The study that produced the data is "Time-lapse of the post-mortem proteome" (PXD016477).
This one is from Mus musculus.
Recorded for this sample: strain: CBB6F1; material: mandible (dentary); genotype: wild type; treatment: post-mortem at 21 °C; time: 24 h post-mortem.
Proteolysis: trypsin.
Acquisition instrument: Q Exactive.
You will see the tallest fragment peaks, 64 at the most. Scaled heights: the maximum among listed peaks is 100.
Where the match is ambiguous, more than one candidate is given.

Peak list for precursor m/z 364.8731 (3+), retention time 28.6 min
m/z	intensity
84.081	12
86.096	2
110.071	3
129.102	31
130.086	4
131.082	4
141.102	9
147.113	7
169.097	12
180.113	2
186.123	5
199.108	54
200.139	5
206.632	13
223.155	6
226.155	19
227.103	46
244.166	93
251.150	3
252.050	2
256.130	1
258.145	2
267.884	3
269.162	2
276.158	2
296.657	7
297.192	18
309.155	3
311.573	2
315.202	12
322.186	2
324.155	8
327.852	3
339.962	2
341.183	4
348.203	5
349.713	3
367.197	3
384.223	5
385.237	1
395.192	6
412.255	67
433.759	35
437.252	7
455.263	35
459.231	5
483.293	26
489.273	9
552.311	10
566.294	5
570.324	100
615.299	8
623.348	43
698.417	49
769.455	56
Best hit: PEPAKSAPAPK, near certain, 99%
Modifications: none | Elemental formula: C49H81N13O15 | Precursor error: -0.0 ppm | Precursor neutral mass: 1091.597 Da
Matched peaks: {"84.081": "imm. K-NH3", "129.102": "y1-H2O", "130.086": "y1-NH3", "141.102": "int PA-CO", "147.113": "y1", "169.097": "int PA", "199.108": "a2", "200.139": "int AK", "206.632": "y4++", "226.155": "y2-H2O", "227.103": "b2", "244.166": "y2", "256.130": "int SAP", "296.657": "b6-H2O++", "297.192": "y3-H2O", "315.202": "y3", "324.155": "b3", "341.183": "b7++", "349.713": "y7++", "367.197": "a4", "384.223": "int PAKS", "395.192": "b4", "412.255": "y4", "433.759": "y9++", "455.263": "int PAKSA", "483.293": "y5", "489.273": "y10-H2O++", "552.311": "y6-H2O", "570.324": "y6", "698.417": "y7", "769.455": "y8"}